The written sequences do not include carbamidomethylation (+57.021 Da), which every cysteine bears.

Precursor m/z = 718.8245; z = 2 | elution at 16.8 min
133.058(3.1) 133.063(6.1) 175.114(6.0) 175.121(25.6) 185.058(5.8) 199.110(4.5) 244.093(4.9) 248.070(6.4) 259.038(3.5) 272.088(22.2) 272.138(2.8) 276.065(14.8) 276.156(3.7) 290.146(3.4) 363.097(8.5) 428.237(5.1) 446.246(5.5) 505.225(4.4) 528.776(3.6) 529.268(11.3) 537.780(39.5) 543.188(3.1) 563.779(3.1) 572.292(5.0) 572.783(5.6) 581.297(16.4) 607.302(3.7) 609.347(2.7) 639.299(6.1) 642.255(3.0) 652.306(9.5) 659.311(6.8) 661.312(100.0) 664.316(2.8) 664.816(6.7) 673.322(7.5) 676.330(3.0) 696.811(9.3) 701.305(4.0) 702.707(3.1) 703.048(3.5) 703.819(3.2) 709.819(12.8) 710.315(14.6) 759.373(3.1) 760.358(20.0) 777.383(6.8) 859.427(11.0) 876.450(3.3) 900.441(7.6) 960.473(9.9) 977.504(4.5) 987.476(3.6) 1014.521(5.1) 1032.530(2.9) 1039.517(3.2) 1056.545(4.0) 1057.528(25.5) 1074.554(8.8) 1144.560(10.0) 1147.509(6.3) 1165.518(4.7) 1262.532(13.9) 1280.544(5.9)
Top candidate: DCSPTVTTERDR (0.99)
Monoisotopic mass: 1435.6362 Da; Error: -1.2 ppm; Intensity explained: 73%; Protein match: Apical endosomal glycoprotein (MAMDC4, Q6UXC1); Residues: 641-652; Species: Homo sapiens; Observed mass: 1435.634 Da; Order taken from the database: T7-E9
Annotation:
175.121: y(1)+
248.070: a(2)+
272.138: y(2)-H2O+
276.065: b(2)+
290.146: y(2)+
363.097: b(3)+
428.237: y(3)-H2O+
446.246: y(3)+
528.776: y(9)-H2O++
529.268: y(9)-NH3++
537.780: y(9)++
543.188: b(5)-H2O+
572.292: y(10)-H2O++
572.783: y(10)-NH3++
581.297: y(10)++
642.255: b(6)-H2O+
652.306: y(11)-H2O++
659.311: y(5)-NH3+
661.312: y(11)++
709.819: precursor-H2O++
710.315: precursor-NH3++
759.373: y(6)-H2O+
760.358: y(6)-NH3+
777.383: y(6)+
859.427: y(7)-NH3+
876.450: y(7)+
960.473: y(8)-NH3+
977.504: y(8)+
1056.545: y(9)-H2O+
1057.528: y(9)-NH3+
1074.554: y(9)+
1144.560: y(10)-NH3+
1147.509: b(10)+
1262.532: b(11)+

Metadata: Species sampled: Homo sapiens. Proteolytic enzyme: trypsin. Precursors were fragmented using HCD.